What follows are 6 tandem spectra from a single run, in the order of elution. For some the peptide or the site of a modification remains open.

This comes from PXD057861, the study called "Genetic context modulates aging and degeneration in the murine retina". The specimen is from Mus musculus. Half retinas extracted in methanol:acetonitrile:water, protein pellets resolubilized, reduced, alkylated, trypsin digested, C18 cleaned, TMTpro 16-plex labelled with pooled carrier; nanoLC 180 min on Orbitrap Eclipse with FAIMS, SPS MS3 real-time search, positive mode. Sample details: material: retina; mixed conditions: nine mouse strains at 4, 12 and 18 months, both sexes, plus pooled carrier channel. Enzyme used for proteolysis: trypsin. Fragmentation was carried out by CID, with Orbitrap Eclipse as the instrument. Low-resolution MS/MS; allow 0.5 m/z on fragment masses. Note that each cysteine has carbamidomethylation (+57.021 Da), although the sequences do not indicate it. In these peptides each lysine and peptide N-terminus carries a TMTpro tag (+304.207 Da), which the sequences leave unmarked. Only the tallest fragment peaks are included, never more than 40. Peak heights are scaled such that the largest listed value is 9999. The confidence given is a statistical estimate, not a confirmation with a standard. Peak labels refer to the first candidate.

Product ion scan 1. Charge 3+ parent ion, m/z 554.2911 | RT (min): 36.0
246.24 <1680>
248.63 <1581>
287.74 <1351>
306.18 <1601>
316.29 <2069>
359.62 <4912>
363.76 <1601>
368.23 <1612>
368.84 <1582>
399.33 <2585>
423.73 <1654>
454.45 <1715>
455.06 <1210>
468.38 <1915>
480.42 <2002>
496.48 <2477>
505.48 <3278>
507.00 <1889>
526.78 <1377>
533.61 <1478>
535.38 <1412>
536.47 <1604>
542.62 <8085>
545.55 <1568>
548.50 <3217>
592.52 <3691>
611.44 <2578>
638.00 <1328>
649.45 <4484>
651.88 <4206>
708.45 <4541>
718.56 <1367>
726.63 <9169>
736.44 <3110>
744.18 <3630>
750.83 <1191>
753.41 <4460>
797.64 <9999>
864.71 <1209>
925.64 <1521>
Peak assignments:
246.24,y2
359.62,y3
363.76,y6²⁺
399.33,y7²⁺
468.38,b7²⁺
496.48,y4
505.48,b2
507.00,y9²⁺
535.38,y10²⁺
548.50,precursor-H2O³⁺
592.52,b3
611.44,y5
649.45,b4
651.88,b10²⁺
708.45,b11²⁺
718.56,b5-H2O
726.63,y6
736.44,b5
744.18,b12²⁺
797.64,y7
864.71,b6
925.64,y8
Peptide: SLSGSQADDHIAR (99%)
Molecular formula: C62[13C]7H114N20[15N]2O25; Cleavages seen: 11 of 12; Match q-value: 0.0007; Protein: Dihydropyrimidinase-related protein 4 (Dpysl4, O35098)

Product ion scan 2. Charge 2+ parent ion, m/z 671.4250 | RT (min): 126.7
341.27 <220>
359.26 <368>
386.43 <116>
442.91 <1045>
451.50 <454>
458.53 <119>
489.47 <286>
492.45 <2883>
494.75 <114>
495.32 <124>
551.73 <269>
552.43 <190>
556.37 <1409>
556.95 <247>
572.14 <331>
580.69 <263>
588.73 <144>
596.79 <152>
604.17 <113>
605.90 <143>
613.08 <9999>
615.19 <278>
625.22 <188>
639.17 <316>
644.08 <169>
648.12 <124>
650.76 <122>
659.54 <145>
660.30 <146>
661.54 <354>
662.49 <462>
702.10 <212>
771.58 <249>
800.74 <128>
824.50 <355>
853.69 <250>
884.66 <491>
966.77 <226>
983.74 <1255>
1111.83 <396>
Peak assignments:
341.27,y3-H2O
359.26,y3
489.47,b2
662.49,precursor-H2O²⁺
771.58,b5
853.69,y8
884.66,b6
983.74,b7
1111.83,b8
Peptide: AIGPQLVQLV (90%)
Molecular formula: C56[13C]7H109N13[15N]2O16; Cleavages seen: 5 of 9; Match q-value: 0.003; Protein: Retinol-binding protein 3 (Rbp3, P49194)

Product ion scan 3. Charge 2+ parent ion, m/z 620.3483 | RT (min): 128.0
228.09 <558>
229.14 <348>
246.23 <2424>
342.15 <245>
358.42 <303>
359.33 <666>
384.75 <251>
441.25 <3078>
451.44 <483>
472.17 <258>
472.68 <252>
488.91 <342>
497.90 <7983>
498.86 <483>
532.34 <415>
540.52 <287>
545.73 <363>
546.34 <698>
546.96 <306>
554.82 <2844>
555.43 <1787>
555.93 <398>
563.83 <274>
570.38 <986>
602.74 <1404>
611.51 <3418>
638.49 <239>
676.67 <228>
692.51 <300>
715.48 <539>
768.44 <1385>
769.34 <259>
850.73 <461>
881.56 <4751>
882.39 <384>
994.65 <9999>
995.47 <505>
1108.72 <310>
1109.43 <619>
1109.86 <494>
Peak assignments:
246.23,y2
359.33,y3
546.34,b3-H2O
611.51,precursor-H2O²⁺
768.44,b5
769.34,b5 isotope
881.56,b6
882.39,b6 isotope
994.65,b7
995.47,b7 isotope
1108.72,b8
Peptide: DGSGFLINL (99%)
Molecular formula: C50[13C]7H91N11[15N]2O17; Cleavages seen: 4 of 8; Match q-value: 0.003; Protein: Elongation factor 2 (Eef2, P58252)

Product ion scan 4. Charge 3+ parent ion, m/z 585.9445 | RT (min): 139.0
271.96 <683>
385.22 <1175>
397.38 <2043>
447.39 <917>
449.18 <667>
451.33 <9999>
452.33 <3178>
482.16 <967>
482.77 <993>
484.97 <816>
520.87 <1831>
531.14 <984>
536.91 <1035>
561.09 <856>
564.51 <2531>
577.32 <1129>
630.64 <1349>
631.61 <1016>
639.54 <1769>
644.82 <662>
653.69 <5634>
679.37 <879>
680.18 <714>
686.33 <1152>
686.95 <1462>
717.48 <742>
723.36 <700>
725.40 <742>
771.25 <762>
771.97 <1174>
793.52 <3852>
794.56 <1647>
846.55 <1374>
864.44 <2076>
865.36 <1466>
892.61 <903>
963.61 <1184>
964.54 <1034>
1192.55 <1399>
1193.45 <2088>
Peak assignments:
644.82,b10-H2O²⁺
653.69,b10²⁺
1192.55,b8
Peptide: N[Deamidated]EEAQDLSGGM[Oxidation]QR (25%); else NEEAQ[Deamidated]DLSGGM[Oxidation]QR (5%)

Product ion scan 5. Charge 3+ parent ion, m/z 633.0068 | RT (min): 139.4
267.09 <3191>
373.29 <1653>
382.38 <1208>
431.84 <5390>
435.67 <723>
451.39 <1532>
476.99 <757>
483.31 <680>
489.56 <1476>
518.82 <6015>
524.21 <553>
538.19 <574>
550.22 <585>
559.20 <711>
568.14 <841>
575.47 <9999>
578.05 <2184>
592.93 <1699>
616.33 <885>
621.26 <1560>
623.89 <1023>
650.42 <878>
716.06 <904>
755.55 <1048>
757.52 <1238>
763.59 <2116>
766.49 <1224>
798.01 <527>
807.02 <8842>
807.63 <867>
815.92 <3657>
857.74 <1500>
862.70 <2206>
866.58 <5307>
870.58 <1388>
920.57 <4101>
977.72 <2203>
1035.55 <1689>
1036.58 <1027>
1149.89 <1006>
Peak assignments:
267.09,y2
382.38,b4²⁺
431.84,b5²⁺
489.56,b6²⁺
524.21,y5
538.19,b7²⁺
650.42,b3
716.06,b11²⁺
757.52,b12-H2O²⁺
763.59,b4
766.49,b12²⁺
807.02,b13-H2O²⁺
815.92,b13²⁺
857.74,b14-H2O²⁺
862.70,b5
866.58,b14²⁺
920.57,y9
977.72,b6
1035.55,y10
1036.58,y10 isotope
Peptide: IMTLVDPNGQGTVTF (90%)
Molecular formula: C78[13C]7H138N18[15N]2O26S; Cleavages seen: 10 of 14; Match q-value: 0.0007; Protein: Alpha-actinin-2 (Actn2, Q9JI91)

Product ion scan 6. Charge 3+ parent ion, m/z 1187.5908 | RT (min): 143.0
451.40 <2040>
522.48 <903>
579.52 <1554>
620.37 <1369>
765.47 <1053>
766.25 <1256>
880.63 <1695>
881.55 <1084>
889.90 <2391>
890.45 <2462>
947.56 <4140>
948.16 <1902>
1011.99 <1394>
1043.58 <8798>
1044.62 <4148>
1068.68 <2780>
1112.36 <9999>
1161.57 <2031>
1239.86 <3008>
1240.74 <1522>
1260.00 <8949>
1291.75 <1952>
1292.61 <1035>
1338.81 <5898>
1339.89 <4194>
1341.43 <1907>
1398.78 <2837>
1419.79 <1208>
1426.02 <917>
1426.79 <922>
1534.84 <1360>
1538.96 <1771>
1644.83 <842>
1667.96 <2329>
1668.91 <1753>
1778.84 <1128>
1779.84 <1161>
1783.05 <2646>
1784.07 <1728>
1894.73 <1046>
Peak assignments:
451.40,y1
579.52,y2
765.47,y3
880.63,b5
881.55,b5 isotope
889.90,y12²⁺
947.56,y13²⁺
1011.99,y14²⁺
1043.58,b6
1044.62,b6 isotope
1068.68,y15²⁺
1112.36,y16²⁺
1161.57,y17²⁺
1239.86,b8
1240.74,b8 isotope
1260.00,y19²⁺
1291.75,y8
1292.61,y8 isotope
1338.81,b9
1339.89,b9 isotope
1341.43,y20²⁺
1419.79,y9
1426.02,b10
1534.84,y10
1538.96,b11
1667.96,b12
1668.91,b12 isotope
1778.84,y12
1779.84,y12 isotope
1783.05,b13
1784.07,b13 isotope
Peptide: SFVQNYPVVSIEDPFDQDD[Dehydrated]WGAWQK (40%); else SFVQNYPVVSIEDPFDQD[Dehydrated]DWGAWQK (40%); else SFVQNYPVVSIEDPFD[Dehydrated]QDDWGAWQK (5%)
The site of the modification is ambiguous.
Protein: Alpha-enolase (Eno1, P17182)